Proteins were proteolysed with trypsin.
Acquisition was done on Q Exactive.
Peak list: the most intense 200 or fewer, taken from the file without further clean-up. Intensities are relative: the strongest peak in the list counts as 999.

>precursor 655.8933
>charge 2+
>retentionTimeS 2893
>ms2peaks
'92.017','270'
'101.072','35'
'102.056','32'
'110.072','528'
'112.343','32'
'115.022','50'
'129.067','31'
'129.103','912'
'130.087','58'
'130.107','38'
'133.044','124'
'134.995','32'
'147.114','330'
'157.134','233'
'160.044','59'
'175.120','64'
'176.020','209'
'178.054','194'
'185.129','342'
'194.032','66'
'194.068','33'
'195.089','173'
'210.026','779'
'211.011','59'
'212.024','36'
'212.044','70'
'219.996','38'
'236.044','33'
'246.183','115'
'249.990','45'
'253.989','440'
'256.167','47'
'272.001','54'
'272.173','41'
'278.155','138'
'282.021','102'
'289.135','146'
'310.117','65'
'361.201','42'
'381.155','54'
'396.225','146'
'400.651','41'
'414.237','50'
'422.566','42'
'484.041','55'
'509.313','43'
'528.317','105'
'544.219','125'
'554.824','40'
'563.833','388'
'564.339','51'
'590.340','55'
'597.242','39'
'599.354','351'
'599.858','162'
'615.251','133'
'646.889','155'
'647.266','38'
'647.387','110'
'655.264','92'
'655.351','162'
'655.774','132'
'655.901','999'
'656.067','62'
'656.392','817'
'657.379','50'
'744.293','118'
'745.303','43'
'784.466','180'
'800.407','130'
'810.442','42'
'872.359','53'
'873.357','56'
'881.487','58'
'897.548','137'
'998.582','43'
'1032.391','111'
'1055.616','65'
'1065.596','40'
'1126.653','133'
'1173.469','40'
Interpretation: IAAGTLKPNQAVK (confidence 99%)
Calculated mass: 1309.7718 Da
Precursor error: +0.2 ppm
Bonds covered: 8 of 12
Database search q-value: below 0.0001
Neutral mass: 1309.772 Da
Order not fixed by the main ion series: K7-A11
Ion assignments:
- y_1-H2O, 129.103
- y_11^2, 563.833
- y_12^2, 599.354
- b_2, 185.129
- y_1, 147.114
- a_2, 157.134
- y_7, 784.466
- y_12^2 isotope, 599.858
- prec-H2O^2, 646.889
- b_5-H2O, 396.225
- y_8, 897.548
- y_11, 1126.653
- y_2, 246.183
- prec-H2O^2 isotope, 647.387
- y_10^2, 528.317
- y_10, 1055.616
- y_1-NH3, 130.087
- y_12-H2O^2, 590.340
- y_11^2 isotope, 564.339
- b_5, 414.237
- b_3, 256.167
- b_6-H2O, 509.313
- y_9, 998.582
- y_11-H2O^2, 554.824
- b_11, 1065.596
- y_1-H2O isotope, 130.107
- immonium Q, 101.072
Another precursor seems to contribute: HGDAYAEQC[+57.0215]KM (2+, m/z 655.27): b_2 195.089, y_2 278.155, b_3 310.117, b_4 381.155, b_5 544.219, b_6 615.251, b_7 744.293, b_8 872.359, b_9 1032.391